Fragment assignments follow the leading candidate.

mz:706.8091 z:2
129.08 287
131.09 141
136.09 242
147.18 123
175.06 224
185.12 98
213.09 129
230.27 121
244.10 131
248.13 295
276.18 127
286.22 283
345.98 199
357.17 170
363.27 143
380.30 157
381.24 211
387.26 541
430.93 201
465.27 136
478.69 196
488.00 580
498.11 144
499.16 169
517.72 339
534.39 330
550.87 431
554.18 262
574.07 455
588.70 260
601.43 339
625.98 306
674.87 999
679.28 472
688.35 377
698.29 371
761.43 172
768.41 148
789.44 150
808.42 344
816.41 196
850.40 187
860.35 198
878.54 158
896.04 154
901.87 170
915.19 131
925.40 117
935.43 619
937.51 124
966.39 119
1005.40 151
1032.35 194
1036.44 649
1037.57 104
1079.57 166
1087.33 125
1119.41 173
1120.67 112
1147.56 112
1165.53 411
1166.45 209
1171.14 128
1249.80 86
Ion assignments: 175.06 is y1 +R, 387.26 is y3 +PD, 488.00 is y4 +T, 878.54 is y7 +YQV, 935.43 is y8 +G, 1036.44 is y9 +T, 1165.53 is y10 +E, 248.13 is b2 +SC[+57.0215], 925.40 is b8, 860.35 is y7-H2O, 1147.56 is y10-H2O, 136.09 is Imm-Y, 1037.57 is y9 13C, 1166.45 is y10 13C
Likeliest peptide: SC[+57.0215]ETGYQVTPDR [almost certain]
PTMs: carbamidomethylation on C2; Molecular formula: C57H89N17O23S; Theoretical neutral mass: 1411.6038 Da; Mass error: -0.1 ppm; Matched intensity: 29%; Backbone bonds with an ion: 7 of 11; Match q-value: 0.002; Peptide ends: one end was not made by the enzyme

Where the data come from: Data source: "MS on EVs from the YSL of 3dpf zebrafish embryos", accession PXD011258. Sampled organism(s): Danio rerio. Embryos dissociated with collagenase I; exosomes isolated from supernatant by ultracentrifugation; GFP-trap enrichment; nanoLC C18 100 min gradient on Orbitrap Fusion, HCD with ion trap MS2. Recorded for this sample: material: extracellular vesicles. The proteins had been digested by trypsin. The instrument in this experiment was LTQ Orbitrap; ions were fragmented by HCD. Fragment masses are of low resolution, good to about 0.5 m/z.